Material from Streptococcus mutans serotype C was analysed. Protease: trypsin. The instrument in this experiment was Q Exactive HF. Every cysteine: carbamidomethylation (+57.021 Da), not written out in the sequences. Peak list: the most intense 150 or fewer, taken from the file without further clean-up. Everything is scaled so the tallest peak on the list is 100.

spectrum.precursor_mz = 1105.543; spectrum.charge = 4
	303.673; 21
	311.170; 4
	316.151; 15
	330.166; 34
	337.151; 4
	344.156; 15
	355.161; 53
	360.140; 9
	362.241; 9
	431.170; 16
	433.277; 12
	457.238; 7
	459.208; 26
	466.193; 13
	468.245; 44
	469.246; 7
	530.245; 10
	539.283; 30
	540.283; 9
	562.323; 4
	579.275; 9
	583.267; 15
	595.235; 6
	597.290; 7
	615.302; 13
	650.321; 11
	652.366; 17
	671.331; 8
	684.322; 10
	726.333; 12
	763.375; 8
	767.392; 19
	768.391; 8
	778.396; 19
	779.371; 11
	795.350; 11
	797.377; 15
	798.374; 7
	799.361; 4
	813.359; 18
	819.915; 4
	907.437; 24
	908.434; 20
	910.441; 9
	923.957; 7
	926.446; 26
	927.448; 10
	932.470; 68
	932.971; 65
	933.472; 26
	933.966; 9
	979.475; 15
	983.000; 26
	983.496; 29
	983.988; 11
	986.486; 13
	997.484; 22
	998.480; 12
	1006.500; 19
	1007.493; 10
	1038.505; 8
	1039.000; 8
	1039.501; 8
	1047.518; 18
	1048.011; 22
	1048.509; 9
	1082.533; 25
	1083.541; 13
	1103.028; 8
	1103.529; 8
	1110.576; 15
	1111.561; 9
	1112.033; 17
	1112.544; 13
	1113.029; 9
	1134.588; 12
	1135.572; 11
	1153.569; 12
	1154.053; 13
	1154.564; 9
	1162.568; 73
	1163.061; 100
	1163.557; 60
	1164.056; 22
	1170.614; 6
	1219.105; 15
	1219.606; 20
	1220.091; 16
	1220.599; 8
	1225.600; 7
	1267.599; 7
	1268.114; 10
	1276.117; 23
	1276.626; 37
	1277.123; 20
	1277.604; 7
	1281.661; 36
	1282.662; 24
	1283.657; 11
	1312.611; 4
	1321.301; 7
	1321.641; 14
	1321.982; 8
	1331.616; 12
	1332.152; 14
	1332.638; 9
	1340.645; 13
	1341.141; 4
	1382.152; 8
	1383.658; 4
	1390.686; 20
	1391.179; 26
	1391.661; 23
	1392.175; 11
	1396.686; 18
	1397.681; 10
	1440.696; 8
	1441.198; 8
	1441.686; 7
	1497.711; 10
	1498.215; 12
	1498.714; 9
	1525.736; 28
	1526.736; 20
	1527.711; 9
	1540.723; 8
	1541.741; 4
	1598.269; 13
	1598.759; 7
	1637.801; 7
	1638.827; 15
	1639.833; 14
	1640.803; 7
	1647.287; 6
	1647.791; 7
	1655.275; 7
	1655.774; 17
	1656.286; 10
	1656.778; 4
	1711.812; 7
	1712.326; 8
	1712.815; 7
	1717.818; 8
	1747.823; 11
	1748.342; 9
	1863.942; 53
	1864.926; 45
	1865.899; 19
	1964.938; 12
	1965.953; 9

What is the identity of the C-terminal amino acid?
Lysine, symbol K.

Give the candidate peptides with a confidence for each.
1. SIEEPQELAIDSLDVTQNITEETPQIEDFKVESEEASKK: confident

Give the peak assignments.
316.151 internal IDS; 330.166 b3; 337.151 internal EPQ-H2O; 344.156 internal TQN; 355.161 internal EPQ; 360.140 internal TEE; 362.241 y3; 433.277 y4; 457.238 internal TQNI; 459.208 b4; 468.245 internal PQEL; 469.246 internal PQEL 13C; 539.283 internal PQELA; 540.283 internal PQELA 13C; 562.323 y5; 652.366 internal PQELAI; 684.322 b6; 763.375 y13 2+; 778.396 y7; 795.350 b7-H2O; 813.359 b7; 819.915 y14 2+; 907.437 y8; 908.434 y8 13C; 923.957 y16-NH3 2+; 926.446 b8; 927.448 b8 13C; 932.470 y16 2+; 932.971 y16 2+ 13C; 933.472 y16 2+ 13C2; 933.966 y16 2+ 13C3; 979.475 b9-H2O; 983.000 y17 2+; 983.496 y17 2+ 13C; 997.484 b9; 998.480 b9 13C; 1006.500 y9; 1038.505 y18-H2O 2+; 1039.000 y18-H2O 2+ 13C; 1039.501 y18-H2O 2+ 13C2; 1047.518 y18 2+; 1048.011 y18 2+ 13C; 1048.509 y18 2+ 13C2; 1103.028 y19-H2O 2+; 1103.529 y19-H2O 2+ 13C; 1110.576 b10; 1112.033 y19 2+; 1112.544 y19 2+ 13C; 1134.588 y10; 1153.569 y20-H2O 2+; 1154.053 y20-NH3 2+; 1154.564 y20-NH3 2+ 13C; 1162.568 y20 2+; 1163.061 y20 2+ 13C; 1163.557 y20 2+ 13C2; 1164.056 y20 2+ 13C3; 1219.105 y21 2+; 1219.606 y21 2+ 13C; 1225.600 b11; 1267.599 y22-NH3 2+; 1276.117 y22 2+; 1276.626 y22 2+ 13C; 1277.123 y22 2+ 13C2; 1281.661 y11; 1282.662 y11 13C; 1283.657 y11 13C2; 1312.611 b12; 1331.616 y23-NH3 2+; 1382.152 y24-NH3 2+; 1390.686 y24 2+; 1391.179 y24 2+ 13C; 1396.686 y12; 1397.681 y12 13C; 1497.711 y26 2+; 1498.215 y26 2+ 13C; 1498.714 y26 2+ 13C2; 1525.736 y13; 1526.736 y13 13C; 1540.723 b14; 1638.827 y14; 1639.833 y14 13C; 1655.275 y29 2+; 1655.774 y29 2+ 13C; 1656.286 y29 2+ 13C2; 1656.778 y29 2+ 13C3; 1711.812 y30 2+; 1712.326 y30 2+ 13C; 1712.815 y30 2+ 13C2; 1747.823 b31-H2O 2+; 1863.942 y16; 1964.938 b18-H2O; 1965.953 b18-H2O 13C

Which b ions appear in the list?
b3, b4, b6, b7, b8, b9, b10, b11, b12 and b14.

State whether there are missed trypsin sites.
Uncut after K30 and K38; total 2.